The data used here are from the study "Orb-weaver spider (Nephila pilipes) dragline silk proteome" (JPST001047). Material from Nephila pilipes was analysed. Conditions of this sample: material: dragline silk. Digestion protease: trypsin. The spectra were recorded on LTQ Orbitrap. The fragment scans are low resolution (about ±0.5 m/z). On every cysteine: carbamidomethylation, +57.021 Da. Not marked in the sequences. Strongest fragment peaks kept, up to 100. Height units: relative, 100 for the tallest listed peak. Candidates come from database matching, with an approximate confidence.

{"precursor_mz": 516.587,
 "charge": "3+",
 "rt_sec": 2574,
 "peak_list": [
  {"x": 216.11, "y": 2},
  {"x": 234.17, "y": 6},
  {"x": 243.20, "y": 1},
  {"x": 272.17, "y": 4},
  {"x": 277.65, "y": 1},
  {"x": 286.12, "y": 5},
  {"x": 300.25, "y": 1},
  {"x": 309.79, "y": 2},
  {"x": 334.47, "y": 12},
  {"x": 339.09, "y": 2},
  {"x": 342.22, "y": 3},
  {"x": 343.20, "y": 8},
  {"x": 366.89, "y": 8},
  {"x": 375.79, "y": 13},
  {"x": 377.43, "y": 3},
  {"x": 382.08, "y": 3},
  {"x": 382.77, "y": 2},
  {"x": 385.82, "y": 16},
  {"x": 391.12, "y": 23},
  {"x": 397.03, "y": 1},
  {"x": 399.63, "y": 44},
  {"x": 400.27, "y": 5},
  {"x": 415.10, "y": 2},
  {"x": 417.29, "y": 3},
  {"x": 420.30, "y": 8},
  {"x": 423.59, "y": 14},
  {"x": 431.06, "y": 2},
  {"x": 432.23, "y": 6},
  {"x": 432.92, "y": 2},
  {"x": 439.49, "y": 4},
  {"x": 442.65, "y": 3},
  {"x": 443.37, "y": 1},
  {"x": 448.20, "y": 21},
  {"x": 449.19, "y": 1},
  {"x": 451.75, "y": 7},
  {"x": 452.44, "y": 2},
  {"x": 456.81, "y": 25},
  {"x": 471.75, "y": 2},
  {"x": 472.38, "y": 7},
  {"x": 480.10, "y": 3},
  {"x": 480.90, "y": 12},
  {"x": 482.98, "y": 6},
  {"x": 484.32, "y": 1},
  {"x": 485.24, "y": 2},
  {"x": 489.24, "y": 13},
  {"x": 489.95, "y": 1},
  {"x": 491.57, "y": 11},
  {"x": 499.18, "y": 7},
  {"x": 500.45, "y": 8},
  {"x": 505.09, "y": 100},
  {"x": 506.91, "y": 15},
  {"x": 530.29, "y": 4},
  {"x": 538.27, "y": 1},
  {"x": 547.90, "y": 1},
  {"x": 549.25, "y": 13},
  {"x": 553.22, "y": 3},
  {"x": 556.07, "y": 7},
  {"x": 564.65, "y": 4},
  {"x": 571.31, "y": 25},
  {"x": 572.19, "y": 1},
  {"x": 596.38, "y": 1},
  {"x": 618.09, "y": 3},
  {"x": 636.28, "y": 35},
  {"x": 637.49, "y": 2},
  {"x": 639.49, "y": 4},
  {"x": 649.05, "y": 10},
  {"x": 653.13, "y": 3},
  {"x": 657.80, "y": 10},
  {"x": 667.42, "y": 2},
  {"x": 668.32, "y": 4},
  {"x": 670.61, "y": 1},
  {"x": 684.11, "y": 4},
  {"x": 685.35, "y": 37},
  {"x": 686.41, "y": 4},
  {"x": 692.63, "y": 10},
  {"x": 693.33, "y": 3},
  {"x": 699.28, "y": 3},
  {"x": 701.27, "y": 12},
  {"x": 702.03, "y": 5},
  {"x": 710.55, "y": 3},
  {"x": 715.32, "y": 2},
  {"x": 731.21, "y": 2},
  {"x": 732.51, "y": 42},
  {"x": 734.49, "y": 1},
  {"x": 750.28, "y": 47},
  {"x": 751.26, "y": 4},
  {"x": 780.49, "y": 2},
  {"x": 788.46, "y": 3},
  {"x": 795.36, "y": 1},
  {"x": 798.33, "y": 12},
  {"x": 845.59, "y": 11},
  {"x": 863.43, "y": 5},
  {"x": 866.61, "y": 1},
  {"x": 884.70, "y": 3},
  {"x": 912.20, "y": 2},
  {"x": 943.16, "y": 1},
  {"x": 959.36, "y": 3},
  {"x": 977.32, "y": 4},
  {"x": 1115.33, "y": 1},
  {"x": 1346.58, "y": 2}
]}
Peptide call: KNGN(deam)GVNLNSEWSK [90%] or KN(deam)GNGVNLNSEWSK [5%]
The peaks do not settle the modification site.
Modifications: deamidation on N4 | Formula: C65H102N20O24 | Observed mass: 1546.739 Da
Peak annotations for the first candidate:
- 234.17: y2+
- 272.17: a3+
- 286.12: b6++
- 334.47: b7-H2O++ or b7-NH3++
- 343.20: b7++
- 375.79: y6++
- 391.12: b8-H2O++ or b8-NH3++
- 399.63: b8++
- 420.30: y3+
- 432.23: y7++
- 448.20: b9-NH3++ or b9-H2O++
- 456.81: b9++
- 489.24: y8++
- 491.57: b10-H2O++ or b10-NH3++
- 500.45: b10++
- 549.25: y4+
- 553.22: b6-H2O+
- 564.65: b11++
- 571.31: b6+
- 572.19: b6+ 13C
- 636.28: y5+
- 649.05: b12-H2O++
- 657.80: b12++
- 668.32: b7-NH3+
- 685.35: b7+
- 686.41: b7+ 13C
- 692.63: b13-H2O++ or b13-NH3++
- 701.27: b13++ or y13-H2O++
- 710.55: y13++
- 750.28: y6+
- 751.26: y6+ 13C
- 798.33: b8+
- 863.43: y7+
- 977.32: y8+